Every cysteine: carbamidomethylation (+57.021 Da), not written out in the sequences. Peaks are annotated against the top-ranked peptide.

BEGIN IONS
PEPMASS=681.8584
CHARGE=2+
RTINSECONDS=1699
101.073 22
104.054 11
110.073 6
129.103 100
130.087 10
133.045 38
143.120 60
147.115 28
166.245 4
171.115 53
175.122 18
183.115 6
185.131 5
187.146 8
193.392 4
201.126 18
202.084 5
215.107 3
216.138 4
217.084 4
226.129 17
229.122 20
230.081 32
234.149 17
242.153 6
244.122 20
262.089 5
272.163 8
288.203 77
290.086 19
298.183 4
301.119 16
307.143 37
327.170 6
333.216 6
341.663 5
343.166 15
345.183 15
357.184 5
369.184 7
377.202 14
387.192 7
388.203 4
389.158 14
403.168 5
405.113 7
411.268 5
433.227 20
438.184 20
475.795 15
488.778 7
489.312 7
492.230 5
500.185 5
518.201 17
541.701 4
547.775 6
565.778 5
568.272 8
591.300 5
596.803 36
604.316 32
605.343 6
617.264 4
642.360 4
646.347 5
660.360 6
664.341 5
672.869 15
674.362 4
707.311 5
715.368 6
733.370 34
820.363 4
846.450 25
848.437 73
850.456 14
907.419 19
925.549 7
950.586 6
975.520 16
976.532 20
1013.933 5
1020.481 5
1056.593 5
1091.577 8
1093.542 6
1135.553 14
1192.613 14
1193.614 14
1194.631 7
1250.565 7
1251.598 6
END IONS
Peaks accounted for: 147.115 y1, 307.143 y2, 438.184 y3, 664.341 y5, 848.437 y7, 976.532 y8, 488.778 y8^2, 1091.577 y9, 1192.613 y10, 596.803 y10^2, 646.347 y11^2, 171.115 b2, 272.163 b3, 387.192 b4, 925.549 b9, 1056.593 b10, 129.103 y1-H2O, 130.087 y1-NH3, 733.370 y6-H2O, 369.184 b4-H2O, 143.120 a2, 672.869 precursor-H2O^2, 327.170 int TDK-H2O, 345.183 int TDK, 104.054 imm(M), 133.045 imm(C(cam)), 1193.614 y10 iso1
ID: AVTDKPSLLMCK
How sure: 99%
PTMs: only the fixed ones; Molecular formula: C58H103N15O18S2; Theoretical neutral mass: 1361.7047 Da; Share of listed intensity explained: 47%; Backbone bonds with an ion: 9 of 11; Protein match: Transketolase 1 (tktA, P27302); Taxon: Escherichia coli; Stretches of unproven order: P6-S7

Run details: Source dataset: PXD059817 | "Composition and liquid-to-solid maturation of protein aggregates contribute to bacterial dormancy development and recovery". Sample organism: Escherichia coli. The study examines how protein aggregation, especially of energy-related proteins, drives ATP depletion and dormancy in Escherichia coli, and how aggregates mature from liquid-like condensates to solid aggregates during the transition from persister to viable-but-nonculturable state. Insoluble protein aggregates were isolated from cultures and analysed by proteomics; only one run is deposited. Sample conditions: material: cells; extract: insoluble protein aggregates (detergent-washed pellet). The sample was digested using trypsin. The experiment used Q Exactive HF as its mass spectrometer.